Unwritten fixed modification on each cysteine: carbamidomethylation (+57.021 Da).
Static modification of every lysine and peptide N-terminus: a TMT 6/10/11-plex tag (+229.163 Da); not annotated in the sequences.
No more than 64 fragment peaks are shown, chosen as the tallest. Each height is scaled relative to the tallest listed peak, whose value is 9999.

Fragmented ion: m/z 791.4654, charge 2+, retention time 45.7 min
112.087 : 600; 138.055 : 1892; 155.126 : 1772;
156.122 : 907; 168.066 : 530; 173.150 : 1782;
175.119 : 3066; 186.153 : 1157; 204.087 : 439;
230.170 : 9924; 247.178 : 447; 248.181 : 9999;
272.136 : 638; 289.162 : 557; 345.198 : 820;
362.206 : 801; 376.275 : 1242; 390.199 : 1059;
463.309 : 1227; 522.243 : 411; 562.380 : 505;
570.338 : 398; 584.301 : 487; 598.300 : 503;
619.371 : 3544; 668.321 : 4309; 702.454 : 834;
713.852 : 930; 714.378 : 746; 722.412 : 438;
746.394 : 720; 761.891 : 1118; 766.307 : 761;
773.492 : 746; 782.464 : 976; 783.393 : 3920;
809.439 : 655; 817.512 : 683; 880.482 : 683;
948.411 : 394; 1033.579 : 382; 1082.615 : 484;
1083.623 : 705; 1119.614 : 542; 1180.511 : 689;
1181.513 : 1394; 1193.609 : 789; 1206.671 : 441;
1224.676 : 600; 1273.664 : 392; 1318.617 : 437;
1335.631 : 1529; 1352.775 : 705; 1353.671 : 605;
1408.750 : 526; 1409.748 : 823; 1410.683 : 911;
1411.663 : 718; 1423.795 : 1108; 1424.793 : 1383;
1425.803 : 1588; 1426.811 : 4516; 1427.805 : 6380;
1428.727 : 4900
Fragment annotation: 230.170: intact tag, 345.198: b1, 376.275: y1, 463.309: y2, 562.380: y3, 619.371: y7++, 702.454: b2, 722.412: y4, 773.492: b3, 782.464: p-H2O++, 809.439: y5, 880.482: y6, 1119.614: b6, 1206.671: b7
Candidate: DKASCVSK (confidence 90%)
PTMs: only the fixed ones | Molecular formula: C59[13C]12H123N14[15N]3O20S | Calculated monoisotopic mass: 1580.9165 Da | Precursor error: -0.1 ppm | Matched intensity: 24% | Bond coverage: 7 of 7 | Order taken from the database: none

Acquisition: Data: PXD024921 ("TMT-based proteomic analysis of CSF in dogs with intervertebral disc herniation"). Sample species: Canis lupus familiaris. Conditions of this sample: material: cerebrospinal fluid; multiplexed groups: intervertebral disc herniation and healthy control, with pooled internal standard. The sample was digested using trypsin. Acquired on Q Exactive Plus.